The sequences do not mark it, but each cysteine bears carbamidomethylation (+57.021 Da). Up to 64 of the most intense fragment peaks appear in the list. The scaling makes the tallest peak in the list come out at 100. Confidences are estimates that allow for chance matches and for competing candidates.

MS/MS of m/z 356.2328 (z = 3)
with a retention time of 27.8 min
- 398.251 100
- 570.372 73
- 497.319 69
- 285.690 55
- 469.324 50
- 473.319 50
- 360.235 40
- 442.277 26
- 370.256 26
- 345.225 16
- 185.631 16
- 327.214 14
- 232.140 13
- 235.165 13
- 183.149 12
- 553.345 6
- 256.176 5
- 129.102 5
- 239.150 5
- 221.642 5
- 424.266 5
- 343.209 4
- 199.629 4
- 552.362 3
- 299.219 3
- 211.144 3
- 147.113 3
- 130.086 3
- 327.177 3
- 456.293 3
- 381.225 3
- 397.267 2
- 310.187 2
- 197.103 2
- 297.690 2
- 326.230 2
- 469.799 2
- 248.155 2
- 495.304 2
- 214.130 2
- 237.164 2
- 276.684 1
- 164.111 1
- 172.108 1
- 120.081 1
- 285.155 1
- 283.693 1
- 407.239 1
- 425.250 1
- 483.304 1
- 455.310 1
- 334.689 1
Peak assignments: 147.113 (y1) | 360.235 (y3) | 473.319 (y4) | 237.164 (y4^2+) | 570.372 (y5) | 285.690 (y5^2+) | 256.176 (b2) | 327.214 (b3) | 164.111 (b3^2+) | 398.251 (b4) | 199.629 (b4^2+) | 497.319 (b5) | 297.690 (b6^2+) | 129.102 (y1-H2O) | 130.086 (y1-NH3) | 343.209 (y3-NH3) | 172.108 (y3-NH3^2+) | 455.310 (y4-H2O) | 456.293 (y4-NH3) | 553.345 (y5-NH3) | 239.150 (b2-NH3) | 120.081 (b2-NH3^2+) | 310.187 (b3-NH3) | 381.225 (b4-NH3) | 345.225 (b7-H2O^2+) | 299.219 (a3) | 370.256 (a4) | 469.324 (a5) | 183.149 (int. PL-CO) | 211.144 (int. PL) | 214.130 (int. GR) | 424.266 (int. PLGR)
Proposed peptide: VRAAVPLGRK
Chance of being right: 0.99
Mods: none | Molecular formula: C47H87N17O11 | Error: -0.5 ppm | Share of listed intensity explained: 85% | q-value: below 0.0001 | Species: Trichoplusia ni

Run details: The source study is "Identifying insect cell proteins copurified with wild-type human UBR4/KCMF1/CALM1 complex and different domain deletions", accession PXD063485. Source organism: Trichoplusia ni. Experimental condition: strain: High Five cells; material: purified recombinant human UBR4/KCMF1/CALM1 complex with copurified insect proteins; extract: HisTrap affinity and size-exclusion purification. The proteins underwent trypsin digestion. For these measurements the instrument was Orbitrap Exploris 480 and fragmentation was done by HCD.